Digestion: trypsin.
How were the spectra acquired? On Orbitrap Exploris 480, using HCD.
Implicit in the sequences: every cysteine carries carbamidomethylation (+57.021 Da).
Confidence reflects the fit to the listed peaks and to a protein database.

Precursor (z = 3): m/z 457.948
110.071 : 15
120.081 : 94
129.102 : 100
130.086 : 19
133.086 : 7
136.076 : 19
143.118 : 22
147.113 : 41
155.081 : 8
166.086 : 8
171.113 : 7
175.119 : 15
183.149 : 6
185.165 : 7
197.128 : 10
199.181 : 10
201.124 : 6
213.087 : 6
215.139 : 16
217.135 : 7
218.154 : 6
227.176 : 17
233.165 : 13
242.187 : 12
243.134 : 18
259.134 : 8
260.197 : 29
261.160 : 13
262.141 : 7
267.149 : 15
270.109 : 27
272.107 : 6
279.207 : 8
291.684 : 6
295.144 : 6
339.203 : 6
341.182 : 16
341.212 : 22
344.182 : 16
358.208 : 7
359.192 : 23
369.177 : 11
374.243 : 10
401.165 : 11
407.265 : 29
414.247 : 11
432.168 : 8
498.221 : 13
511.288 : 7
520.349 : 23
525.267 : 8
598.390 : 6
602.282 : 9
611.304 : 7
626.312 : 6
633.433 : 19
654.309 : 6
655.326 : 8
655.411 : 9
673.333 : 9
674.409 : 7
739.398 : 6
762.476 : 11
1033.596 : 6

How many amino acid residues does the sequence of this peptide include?
It contains 12 residues.

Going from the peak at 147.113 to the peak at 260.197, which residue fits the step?
It works out to 113.084, which fits leucine or isoleucine (L/I) (residue mass 113.084).

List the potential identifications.
  IKPGDVELIFLK - high

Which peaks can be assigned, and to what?
immonium F 120.081, y1-H2O 129.102, y1-NH3 130.086, y1 147.113, b2 242.187, y2 260.197, int. PGD 270.109, int. PGDV 369.177, int. LIF 374.243, int. GDVE 401.165, y3 407.265, int. PGDVE 498.221, b5 511.288, y4 520.349, int. PGDVEL 611.304, y5 633.433, b7 739.398, y6 762.476, y9 1033.596